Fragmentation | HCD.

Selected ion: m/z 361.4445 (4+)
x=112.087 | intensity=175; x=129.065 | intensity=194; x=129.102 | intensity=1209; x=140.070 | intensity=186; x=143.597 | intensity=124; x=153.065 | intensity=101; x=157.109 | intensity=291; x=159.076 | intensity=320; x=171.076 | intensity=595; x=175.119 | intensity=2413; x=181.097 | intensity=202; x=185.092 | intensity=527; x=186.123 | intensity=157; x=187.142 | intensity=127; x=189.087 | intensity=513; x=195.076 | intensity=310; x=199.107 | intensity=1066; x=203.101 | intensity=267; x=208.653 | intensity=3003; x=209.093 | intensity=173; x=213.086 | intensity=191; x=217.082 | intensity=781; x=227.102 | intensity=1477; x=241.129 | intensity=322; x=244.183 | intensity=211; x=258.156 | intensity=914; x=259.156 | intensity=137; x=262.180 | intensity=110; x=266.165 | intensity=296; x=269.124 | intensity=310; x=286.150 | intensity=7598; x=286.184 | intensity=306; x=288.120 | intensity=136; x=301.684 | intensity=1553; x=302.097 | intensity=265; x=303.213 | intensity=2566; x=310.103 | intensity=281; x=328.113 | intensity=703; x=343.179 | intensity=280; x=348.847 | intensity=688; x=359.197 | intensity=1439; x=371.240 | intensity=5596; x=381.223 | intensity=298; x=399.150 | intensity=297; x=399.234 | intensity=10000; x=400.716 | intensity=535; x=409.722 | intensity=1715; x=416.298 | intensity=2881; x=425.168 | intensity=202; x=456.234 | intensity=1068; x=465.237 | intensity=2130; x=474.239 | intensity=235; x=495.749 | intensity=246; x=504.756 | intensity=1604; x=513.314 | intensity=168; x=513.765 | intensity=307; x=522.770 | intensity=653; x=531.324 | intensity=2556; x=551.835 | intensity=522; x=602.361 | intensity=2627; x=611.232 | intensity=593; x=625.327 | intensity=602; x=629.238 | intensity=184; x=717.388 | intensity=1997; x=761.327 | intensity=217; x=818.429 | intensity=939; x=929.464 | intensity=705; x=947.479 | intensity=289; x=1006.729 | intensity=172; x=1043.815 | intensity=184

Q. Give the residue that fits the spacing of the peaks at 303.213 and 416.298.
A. Here the gap is 113.085, a match for leucine or isoleucine (L/I) with its residue mass of 113.084.

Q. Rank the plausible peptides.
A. RELPETDADLKR 0.99

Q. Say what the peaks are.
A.
y1 175.119
y2 303.213
y3 416.298
y3²⁺ 208.653
y4 531.324
y4²⁺ 266.165
y5 602.361
y5²⁺ 301.684
y6 717.388
y6²⁺ 359.197
y7 818.429
y7²⁺ 409.722
y8 947.479
y8²⁺ 474.239
y9²⁺ 522.770
y9³⁺ 348.847
b2 286.150
b3 399.234
b5 625.327
y1-H2O 157.109
y2-NH3 286.184
y2-NH3²⁺ 143.597
y4-H2O 513.314
y7-H2O²⁺ 400.716
y8-H2O 929.464
y8-H2O²⁺ 465.237
y9-H2O²⁺ 513.765
b2-NH3 269.124
b3-H2O 381.223
a2 258.156
a3 371.240
internal TD-CO 189.087
internal PE-CO 199.107
internal PE-H2O 209.093
internal TD 217.082
internal PE 227.102
internal TDA 288.120
internal DAD 302.097
internal PETDAD 629.238
immonium R-NH3 112.087

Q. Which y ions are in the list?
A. y1, y2, y3, y4, y5, y6, y7, y8 and y9.

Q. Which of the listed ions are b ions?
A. b2, b3 and b5.

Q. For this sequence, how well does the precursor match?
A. The calculated m/z equals 361.4454; accordingly, the error equals -2.5 ppm.